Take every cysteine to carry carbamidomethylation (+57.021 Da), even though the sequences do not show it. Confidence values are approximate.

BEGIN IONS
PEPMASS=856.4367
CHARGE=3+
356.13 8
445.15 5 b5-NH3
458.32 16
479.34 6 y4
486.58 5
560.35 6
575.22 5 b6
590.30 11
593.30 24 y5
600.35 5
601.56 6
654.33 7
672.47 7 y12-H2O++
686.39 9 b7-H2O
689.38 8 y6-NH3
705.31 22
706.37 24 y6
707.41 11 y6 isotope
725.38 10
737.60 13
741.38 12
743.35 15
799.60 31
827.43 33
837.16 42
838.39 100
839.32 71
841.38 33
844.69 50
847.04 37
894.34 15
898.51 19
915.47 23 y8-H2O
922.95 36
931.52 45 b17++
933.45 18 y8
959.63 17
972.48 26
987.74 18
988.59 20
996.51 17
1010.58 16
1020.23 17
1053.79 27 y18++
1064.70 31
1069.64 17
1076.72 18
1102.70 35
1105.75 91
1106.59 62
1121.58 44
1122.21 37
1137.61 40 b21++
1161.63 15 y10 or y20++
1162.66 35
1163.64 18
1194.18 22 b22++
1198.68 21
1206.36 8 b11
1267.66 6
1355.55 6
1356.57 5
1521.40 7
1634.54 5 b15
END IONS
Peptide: TSGDTLELMEESLDINLLNNAIR(+6), probability 0.90
PTMs: a heavy SILAC label on R23 | Elemental formula: C101[13C]6H181N29O41S | Calculated mass: 2566.2892 Da | Error: -0.4 ppm | Explained intensity: 21% | Protein's organism: Homo sapiens | Stretches of unproven order: T1-T5, E7-E11, S12-I15, N16-L17, N20-A21

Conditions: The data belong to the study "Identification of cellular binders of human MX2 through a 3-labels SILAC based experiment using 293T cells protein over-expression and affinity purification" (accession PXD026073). organism=Homo sapiens. Recorded for this sample: strain: 293T; material: cell lysate; extract: streptavidin affinity purification. The proteins were cleaved with trypsin. MS used: LTQ Orbitrap Velos. Fragments were measured at unit resolution, so match them within 0.5 m/z.